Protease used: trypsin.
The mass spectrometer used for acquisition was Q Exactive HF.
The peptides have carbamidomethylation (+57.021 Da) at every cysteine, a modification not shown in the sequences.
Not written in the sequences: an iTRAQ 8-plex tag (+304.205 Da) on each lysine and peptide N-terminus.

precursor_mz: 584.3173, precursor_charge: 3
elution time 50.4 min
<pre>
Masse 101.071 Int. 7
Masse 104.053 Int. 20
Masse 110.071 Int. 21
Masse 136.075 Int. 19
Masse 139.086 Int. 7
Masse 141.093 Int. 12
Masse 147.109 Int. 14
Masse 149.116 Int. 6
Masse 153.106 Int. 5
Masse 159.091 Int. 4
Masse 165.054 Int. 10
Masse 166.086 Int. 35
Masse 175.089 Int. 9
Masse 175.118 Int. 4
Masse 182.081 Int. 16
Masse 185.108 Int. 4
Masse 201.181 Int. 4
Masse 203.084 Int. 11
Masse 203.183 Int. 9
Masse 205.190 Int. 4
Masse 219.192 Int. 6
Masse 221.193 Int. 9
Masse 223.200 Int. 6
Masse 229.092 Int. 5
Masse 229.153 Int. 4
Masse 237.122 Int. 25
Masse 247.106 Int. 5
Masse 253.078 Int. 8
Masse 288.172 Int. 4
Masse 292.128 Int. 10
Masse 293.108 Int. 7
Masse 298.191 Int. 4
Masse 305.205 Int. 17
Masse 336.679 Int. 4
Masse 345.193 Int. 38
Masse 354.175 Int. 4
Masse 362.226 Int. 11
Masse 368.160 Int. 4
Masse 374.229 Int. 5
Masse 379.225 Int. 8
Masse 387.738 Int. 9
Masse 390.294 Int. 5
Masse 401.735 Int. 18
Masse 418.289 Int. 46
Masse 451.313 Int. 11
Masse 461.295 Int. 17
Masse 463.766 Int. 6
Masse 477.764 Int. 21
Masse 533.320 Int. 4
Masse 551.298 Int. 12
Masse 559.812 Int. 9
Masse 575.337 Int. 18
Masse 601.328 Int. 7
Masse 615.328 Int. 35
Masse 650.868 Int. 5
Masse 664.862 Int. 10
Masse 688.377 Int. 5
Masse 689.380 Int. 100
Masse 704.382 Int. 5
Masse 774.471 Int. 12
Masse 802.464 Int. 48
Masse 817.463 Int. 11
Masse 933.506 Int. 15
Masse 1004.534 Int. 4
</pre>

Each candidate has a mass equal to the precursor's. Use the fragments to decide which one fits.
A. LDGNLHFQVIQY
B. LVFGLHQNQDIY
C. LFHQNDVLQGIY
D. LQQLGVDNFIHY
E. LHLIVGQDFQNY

A: LDGNLHFQVIQY. Series b and y, matched ions: 9 for A, 2 for B, 2 for C, 2 for D and 2 for E.

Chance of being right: 99%
Labelled peaks:
182.081 → y1
418.289 → b1
533.320 → b2
704.382 → b4
817.463 → b5
477.764 → b6^2+
551.298 → b7^2+
615.328 → b8^2+
664.862 → b9^2+
292.128 → y2-18
293.108 → y2-17
390.294 → a1
101.071 → Imm-Q
110.071 → Imm-H
136.075 → Imm-Y